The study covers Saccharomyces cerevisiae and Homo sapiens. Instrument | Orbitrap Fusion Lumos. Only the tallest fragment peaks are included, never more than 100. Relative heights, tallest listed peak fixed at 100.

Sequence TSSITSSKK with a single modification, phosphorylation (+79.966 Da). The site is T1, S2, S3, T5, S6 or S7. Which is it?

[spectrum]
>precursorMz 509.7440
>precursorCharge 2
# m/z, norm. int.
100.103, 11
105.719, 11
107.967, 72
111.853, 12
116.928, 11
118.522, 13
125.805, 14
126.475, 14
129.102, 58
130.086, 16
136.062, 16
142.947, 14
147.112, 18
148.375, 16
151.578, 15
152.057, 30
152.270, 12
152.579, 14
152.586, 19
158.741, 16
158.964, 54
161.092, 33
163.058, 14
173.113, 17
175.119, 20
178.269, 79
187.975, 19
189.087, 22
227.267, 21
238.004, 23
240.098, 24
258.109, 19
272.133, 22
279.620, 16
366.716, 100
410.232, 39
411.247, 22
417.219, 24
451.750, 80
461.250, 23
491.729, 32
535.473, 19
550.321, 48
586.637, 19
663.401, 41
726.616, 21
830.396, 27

Assigned site S3: TSS[Phospho]ITSSKK. On the basis of b2 at 189.087 and y7 at 830.396, the site that fits is S3, not S2. Fits S3, not T1: b2 at 189.087 and y7 at 830.396. The ions y5 at 550.321 and y6 at 663.401 fit S3 and not T5.

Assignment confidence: firm
Interpreted peaks: y1-H2O 129.102, y1-NH3 130.086, y1 147.112, a2 161.092, b2 189.087, b3-H3PO4 258.109, y7-H3PO4++ 366.716, y8-H3PO4++ 410.232, y5 550.321, y6 663.401, y7 830.396